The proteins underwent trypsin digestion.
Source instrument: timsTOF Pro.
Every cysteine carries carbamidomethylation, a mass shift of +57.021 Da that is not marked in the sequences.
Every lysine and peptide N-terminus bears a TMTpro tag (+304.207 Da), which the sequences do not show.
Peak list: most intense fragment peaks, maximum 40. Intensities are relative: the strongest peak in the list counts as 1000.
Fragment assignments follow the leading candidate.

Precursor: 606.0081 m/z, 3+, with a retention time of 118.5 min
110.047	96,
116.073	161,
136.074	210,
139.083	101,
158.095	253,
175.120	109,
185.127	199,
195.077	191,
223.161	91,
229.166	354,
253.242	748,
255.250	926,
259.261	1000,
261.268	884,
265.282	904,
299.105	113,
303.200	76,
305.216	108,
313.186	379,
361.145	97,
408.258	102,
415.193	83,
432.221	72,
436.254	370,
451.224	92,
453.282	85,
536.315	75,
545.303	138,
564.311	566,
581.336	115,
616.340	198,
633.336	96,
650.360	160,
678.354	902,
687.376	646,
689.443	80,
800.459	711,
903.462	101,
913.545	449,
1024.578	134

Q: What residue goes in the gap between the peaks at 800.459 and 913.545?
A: Observed 113.086, residue mass 113.084, matched to leucine or isoleucine (L/I).

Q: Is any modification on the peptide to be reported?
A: Modifications to report: none.

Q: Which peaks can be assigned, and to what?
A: 175.12 (y1); 185.13 (LA internal); 305.22 (whole tag); 313.19 (ALQ internal); 408.26 (a1); 415.19 (y3-NH3); 432.22 (y3); 436.25 (b1); 536.32 (a2); 545.30 (y4); 564.31 (b2); 616.34 (y5); 650.36 (a3); 678.35 (b3); 687.38 (y6); 800.46 (y7); 903.46 (b5); 913.55 (y8); 1024.58 (y9-NH3)

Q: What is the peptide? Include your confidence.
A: MQNPQILAALQER 0.99

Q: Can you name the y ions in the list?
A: y1, y3, y4, y5, y6, y7 and y8.

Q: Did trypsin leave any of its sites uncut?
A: Zero missed sites.